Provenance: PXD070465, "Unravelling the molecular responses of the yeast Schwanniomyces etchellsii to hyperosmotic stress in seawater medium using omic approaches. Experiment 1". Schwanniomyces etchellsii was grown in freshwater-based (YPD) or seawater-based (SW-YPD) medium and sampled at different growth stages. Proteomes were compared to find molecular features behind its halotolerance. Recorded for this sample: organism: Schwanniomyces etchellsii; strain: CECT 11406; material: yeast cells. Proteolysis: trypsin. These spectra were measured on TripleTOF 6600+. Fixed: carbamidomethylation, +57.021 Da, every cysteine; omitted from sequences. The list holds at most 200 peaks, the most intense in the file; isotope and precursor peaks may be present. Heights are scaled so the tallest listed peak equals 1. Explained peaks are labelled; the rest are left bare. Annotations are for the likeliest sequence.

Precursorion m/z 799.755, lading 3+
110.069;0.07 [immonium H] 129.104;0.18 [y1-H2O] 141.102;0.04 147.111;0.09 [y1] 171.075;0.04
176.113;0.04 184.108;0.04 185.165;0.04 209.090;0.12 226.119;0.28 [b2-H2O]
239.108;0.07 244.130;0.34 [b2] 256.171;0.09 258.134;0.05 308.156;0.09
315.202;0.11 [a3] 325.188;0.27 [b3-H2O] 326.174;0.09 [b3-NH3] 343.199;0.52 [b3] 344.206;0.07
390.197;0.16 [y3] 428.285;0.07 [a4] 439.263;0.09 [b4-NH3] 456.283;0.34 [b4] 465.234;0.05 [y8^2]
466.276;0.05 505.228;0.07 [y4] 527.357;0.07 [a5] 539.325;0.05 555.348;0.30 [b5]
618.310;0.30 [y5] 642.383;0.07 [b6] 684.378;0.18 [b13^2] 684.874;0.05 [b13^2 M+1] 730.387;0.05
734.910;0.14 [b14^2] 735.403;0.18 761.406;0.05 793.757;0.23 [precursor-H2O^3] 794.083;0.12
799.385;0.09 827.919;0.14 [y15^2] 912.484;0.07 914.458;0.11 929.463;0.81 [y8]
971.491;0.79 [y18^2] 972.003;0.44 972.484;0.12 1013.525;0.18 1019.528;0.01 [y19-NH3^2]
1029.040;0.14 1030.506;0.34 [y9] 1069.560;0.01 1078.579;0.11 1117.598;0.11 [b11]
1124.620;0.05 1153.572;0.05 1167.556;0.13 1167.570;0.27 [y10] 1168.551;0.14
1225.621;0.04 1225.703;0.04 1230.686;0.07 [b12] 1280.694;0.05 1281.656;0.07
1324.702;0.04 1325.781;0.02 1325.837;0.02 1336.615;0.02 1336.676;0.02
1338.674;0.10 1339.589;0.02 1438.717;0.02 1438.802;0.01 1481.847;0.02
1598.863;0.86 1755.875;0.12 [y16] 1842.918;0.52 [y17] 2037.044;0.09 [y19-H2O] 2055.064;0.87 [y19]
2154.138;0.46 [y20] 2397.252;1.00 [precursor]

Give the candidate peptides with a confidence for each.
DKVIVSTSSSLLHTPVDLDNEK (99%)